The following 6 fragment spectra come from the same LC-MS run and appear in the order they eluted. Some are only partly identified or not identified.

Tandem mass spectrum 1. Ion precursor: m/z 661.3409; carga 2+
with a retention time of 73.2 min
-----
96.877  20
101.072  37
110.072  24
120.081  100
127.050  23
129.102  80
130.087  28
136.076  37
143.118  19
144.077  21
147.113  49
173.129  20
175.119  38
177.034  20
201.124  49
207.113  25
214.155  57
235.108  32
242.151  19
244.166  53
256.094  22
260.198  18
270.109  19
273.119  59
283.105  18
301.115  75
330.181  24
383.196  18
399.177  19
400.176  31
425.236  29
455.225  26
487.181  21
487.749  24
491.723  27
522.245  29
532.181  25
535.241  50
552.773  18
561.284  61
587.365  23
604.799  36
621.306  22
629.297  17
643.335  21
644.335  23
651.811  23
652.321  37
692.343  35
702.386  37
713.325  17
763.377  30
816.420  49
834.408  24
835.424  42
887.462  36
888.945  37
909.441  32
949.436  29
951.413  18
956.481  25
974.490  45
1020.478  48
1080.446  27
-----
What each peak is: 147.113 = y1 +K; 244.166 = y2 +P; 702.386 = y6; 816.420 = y7 +N; 887.462 = y8 +A; 974.490 = y9 +S; 487.749 = y9^2; 561.284 = y10^2 +F; 604.799 = y11^2 +S; 201.124 = b2 +IS; 129.102 = y1-H2O; 130.087 = y1-NH3; 956.481 = y9-H2O; 552.773 = y10-NH3^2; 330.181 = b3-H2O; 173.129 = a2; 273.119 = int(SAN); 120.081 = immonium F
Proposed peptide: ISFSANNASK[Carboxymethyl]PK
Confidence: favoured
Runners-up: none

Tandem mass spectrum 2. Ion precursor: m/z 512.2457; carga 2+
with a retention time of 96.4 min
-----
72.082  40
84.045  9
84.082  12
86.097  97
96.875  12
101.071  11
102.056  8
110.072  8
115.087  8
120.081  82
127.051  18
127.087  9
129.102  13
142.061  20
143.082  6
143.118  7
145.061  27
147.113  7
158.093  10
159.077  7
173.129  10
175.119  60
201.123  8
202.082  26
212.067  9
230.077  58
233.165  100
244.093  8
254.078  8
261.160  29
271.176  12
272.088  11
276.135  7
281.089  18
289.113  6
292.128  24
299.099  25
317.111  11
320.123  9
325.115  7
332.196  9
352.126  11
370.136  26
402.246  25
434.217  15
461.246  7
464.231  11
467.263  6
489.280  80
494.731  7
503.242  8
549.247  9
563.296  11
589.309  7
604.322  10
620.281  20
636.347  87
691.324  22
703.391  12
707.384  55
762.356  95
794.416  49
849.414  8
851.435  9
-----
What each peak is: 175.119 = y1 +R; 402.246 = y4 +GGL; 489.280 = y5 +S; 636.347 = y6 +F; 707.384 = y7 +A; 794.416 = y8 +S; 851.435 = y9 +G; 230.077 = b2 +[Carbamidomethyl]-DG; 317.111 = b3 +S; 158.093 = y1-NH3; 271.176 = y2-NH3; 212.067 = b2-H2O; 299.099 = b3-H2O; 370.136 = b4-H2O; 145.061 = a1; 202.082 = a2; 289.113 = a3; 503.242 = precursor-H2O^2; 159.077 = int(SA); 292.128 = int(FSG); 86.097 = immonium L/I; 120.081 = immonium F
Proposed peptide: [Carbamidomethyl]-DGSAFSGGLR
Confidence: favoured
Runners-up: D[Carbamidomethyl]GSAFSGGLR, outside chance
Same sequence; the site is what is uncertain.

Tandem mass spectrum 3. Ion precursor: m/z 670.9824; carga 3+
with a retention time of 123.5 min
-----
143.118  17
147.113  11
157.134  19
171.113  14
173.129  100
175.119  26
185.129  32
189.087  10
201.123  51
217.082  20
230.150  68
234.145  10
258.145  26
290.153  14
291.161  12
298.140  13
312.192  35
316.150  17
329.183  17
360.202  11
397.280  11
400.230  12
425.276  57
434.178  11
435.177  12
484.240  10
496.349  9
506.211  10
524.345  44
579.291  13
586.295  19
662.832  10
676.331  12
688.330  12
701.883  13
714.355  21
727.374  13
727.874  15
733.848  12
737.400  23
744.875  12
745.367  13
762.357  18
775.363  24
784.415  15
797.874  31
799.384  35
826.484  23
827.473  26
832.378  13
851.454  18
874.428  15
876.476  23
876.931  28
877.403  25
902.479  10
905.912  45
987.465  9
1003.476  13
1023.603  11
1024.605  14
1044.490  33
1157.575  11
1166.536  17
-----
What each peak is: 147.113 = y1 +K; 234.145 = y2 +S; 484.240 = y4 +SY; 688.330 = y6 +GF; 775.363 = y7 +S; 874.428 = y8 +V; 1003.476 = y9 +E; 1166.536 = y10 +Y; 733.848 = y12^2 +NK[Carboxymethyl]; 762.357 = y13^2 +G; 797.874 = y14^2 +A; 905.912 = y16^2 +SE; 201.123 = b2 +SL; 173.129 = a2; 298.140 = int(EVS-H2O); 316.150 = int(EVS)
Proposed peptide: SLSEAGNK[Carboxymethyl]YEVSGFSYSK
Confidence: favoured
Runners-up: none

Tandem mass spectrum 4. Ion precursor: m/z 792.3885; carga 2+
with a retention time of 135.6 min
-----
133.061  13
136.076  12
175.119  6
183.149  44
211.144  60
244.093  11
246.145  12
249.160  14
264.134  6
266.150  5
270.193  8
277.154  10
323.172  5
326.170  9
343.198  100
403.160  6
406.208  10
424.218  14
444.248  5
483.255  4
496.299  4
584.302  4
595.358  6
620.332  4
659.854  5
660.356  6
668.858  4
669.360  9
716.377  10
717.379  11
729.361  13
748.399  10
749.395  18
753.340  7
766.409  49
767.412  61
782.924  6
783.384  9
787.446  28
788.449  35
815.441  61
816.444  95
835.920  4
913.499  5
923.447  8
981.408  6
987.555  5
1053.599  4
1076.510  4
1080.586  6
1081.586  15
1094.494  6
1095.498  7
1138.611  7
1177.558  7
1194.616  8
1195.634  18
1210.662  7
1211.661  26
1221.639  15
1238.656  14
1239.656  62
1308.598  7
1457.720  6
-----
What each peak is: nothing assigned
Proposed peptide: unknown

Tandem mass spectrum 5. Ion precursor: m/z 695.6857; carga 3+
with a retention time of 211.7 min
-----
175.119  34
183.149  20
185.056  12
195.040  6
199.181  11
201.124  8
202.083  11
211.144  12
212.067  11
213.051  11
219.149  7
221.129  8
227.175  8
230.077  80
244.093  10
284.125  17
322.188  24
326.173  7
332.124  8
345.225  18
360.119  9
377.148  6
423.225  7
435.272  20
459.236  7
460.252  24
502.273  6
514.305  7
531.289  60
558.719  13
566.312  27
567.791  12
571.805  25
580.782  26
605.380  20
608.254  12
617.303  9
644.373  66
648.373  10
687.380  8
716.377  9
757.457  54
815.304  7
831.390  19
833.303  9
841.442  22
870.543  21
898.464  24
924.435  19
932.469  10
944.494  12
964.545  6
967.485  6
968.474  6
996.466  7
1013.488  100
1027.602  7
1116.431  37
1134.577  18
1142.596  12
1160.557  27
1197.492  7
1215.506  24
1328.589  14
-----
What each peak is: 175.119 = y1 +R; 345.225 = y3 +VA; 460.252 = y4 +D; 531.289 = y5 +A; 644.373 = y6 +L; 757.457 = y7 +I; 870.543 = y8 +L; 1116.431 = b11; 1215.506 = b12 +V; 1328.589 = b13 +L; 815.304 = b8-H2O; 1197.492 = b12-H2O; 201.124 = a2; 284.125 = int(PAD)
Proposed peptide: LN[Deamidated]TEGDDSPADVLILADVAR
Confidence: probable
Runners-up: none
Residues whose order the peaks leave open: L1-D11, V18-A19

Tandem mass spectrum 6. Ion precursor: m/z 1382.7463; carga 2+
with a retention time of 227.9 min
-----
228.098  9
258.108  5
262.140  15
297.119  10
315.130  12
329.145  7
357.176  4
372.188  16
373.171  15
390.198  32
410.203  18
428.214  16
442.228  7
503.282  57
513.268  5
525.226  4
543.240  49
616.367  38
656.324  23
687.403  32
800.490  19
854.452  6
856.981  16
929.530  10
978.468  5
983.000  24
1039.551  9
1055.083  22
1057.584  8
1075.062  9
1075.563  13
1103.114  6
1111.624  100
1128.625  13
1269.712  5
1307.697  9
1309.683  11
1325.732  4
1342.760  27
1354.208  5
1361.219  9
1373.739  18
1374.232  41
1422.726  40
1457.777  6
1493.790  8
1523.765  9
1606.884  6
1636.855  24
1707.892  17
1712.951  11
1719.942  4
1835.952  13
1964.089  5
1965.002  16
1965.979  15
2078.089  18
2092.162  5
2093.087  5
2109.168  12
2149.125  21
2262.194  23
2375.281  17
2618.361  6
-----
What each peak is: 2109.168 = y19; 1055.083 = y19^2; 854.452 = b8; 1493.790 = b14; 1606.884 = b15 +L; 1719.942 = b16 +I; 1636.855 = y15-NH3; 1373.739 = precursor-NH3^2; 1374.232 = precursor-NH3^2 iso1
Proposed peptide: LEALLDQAQQAGRVLIGGEINRDQR at M+1
Confidence: uncertain
Runners-up: LEALLDQAQQAGRVLIGGEINRDQ[Deamidated]R, outside chance; LEALLDQAQQAGRVLIGGEIN[Deamidated]RDQR, outside chance
The 1 Da shift has two readings: isotope or deamidation.

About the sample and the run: Sample conditions: organism: Synechococcus; treatment: cyanophage infection. The proteins underwent trypsin digestion. These are HCD spectra acquired on Q Exactive.